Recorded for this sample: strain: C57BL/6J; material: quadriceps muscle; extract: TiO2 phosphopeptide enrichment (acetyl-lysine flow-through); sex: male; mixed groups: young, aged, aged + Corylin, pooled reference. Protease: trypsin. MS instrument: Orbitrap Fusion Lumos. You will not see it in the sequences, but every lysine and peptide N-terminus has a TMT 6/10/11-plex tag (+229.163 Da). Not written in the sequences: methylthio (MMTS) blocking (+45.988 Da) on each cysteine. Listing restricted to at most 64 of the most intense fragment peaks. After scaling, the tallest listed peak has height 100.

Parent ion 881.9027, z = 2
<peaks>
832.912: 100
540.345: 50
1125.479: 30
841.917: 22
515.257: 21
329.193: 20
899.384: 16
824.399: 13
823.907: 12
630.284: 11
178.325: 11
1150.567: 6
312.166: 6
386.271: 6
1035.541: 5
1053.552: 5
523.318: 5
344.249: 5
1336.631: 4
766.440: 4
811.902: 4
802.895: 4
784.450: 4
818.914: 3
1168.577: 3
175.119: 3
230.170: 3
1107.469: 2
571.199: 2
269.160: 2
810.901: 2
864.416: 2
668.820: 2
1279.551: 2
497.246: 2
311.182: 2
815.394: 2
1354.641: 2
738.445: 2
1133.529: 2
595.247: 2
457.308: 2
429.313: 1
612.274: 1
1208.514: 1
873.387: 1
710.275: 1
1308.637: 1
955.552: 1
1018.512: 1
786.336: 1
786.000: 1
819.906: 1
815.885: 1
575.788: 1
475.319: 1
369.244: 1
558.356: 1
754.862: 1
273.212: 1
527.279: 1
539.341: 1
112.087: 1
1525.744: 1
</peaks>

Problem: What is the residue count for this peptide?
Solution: Residues: 14.

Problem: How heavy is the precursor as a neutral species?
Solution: In daltons, 1761.791, from (m/z − 1.00728) × 2.

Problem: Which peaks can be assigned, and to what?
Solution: 175.119 y(1); 329.193 y(3); 515.257 y(5); 630.284 y(6); 899.384 y(9); 1125.479 y(11); 386.271 b(1); 457.308 b(2); 864.416 b(5); 311.182 y(3)-18; 312.166 y(3)-17; 497.246 y(5)-18; 612.274 y(6)-18; 1107.469 y(11)-18; 1208.514 y(12)-98; 1279.551 y(13)-98; 540.345 b(3)-98; 766.440 b(5)-98; 1035.541 b(8)-98; 1150.567 b(9)-98; 575.788 b(9)-98(2+); 1336.631 b(11)-98; 668.820 b(11)-98(2+); 786.336 b(13)-17(2+); 429.313 a(2); 832.912 p-98(2+); 873.387 p-17(2+); 571.199 int PGDDGE; 112.087 imm(R-17); 230.170 tag ion

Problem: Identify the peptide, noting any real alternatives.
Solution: RAT(ph)PEPGDDGEPGR
How sure: 99%

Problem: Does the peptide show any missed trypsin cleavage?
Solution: 1 missed, following R1.

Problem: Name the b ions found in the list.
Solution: b1, b2 and b5.

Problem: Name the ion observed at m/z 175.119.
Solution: The identity of the m/z 175.119 peak is y(1): the last residue (R), charge 1+.